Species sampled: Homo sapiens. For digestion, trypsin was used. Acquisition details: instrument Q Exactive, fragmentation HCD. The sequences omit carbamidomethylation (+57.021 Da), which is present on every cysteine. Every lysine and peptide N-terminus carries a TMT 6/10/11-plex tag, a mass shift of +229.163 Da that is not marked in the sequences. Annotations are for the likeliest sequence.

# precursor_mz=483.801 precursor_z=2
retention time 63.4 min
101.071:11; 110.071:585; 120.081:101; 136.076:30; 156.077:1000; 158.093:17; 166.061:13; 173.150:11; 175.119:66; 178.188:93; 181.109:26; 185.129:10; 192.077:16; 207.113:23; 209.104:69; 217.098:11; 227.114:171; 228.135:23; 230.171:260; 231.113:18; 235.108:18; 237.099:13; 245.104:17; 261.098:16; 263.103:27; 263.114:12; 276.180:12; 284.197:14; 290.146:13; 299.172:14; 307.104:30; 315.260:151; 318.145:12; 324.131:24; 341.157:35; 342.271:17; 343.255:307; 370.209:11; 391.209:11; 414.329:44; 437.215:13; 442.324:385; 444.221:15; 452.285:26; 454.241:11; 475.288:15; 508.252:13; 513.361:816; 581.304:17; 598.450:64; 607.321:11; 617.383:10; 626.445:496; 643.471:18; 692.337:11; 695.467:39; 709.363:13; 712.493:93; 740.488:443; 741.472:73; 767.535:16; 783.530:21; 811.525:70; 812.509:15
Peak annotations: 110.071 = imm H; 156.077 = y1; 185.129 = int(AL); 209.104 = y2-H2O; 227.114 = y2; 228.135 = int(LN); 230.171 = cleaved tag; 284.197 = int(VAL); 299.172 = int(ALN); 315.260 = a1; 324.131 = y3-NH3; 341.157 = y3; 343.255 = b1; 370.209 = int(ALNA); 414.329 = a2; 437.215 = y4-NH3; 442.324 = b2; 454.241 = y4; 475.288 = prec-NH3(2+); 508.252 = y5-NH3; 513.361 = b3; 598.450 = a4; 607.321 = y6-NH3; 626.445 = b4; 712.493 = a5; 740.488 = b5; 783.530 = a6; 811.525 = b6
Candidate: IVALNAH [very high, 99%]
Mods: only the fixed ones
Chemical formula: C41[13C]4H76N11[15N]O11
Bonds covered: 6 of 6
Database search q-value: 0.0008
Precursor neutral mass: 965.587 Da